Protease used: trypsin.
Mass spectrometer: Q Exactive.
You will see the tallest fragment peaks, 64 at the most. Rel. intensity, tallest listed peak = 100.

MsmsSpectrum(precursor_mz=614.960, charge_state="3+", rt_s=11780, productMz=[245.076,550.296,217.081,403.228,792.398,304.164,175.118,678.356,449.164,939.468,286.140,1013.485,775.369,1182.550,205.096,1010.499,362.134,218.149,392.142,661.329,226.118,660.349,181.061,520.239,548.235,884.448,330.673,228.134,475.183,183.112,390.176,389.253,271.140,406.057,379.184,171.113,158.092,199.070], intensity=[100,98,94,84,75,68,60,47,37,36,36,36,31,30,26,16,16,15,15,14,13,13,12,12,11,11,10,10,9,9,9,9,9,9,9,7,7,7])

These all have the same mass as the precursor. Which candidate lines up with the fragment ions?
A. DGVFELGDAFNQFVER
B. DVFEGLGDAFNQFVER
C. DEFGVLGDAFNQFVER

C

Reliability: very high
Explained peaks: b2 = 245.076, y4 = 550.296, a2 = 217.081, y3 = 403.228, y6 = 792.398, y2 = 304.164, y1 = 175.118, y5 = 678.356, b4 = 449.164, y7 = 939.468, internal LGD = 286.140, y6-NH3 = 775.369, y10 = 1182.550, internal FG = 205.096, y8 = 1010.499, b3 = 392.142, y5-H2O = 660.349, a5 = 520.239, b5 = 548.235, y5-H2O²⁺ = 330.673, internal FNQ = 390.176, internal LG = 171.113, y1-NH3 = 158.092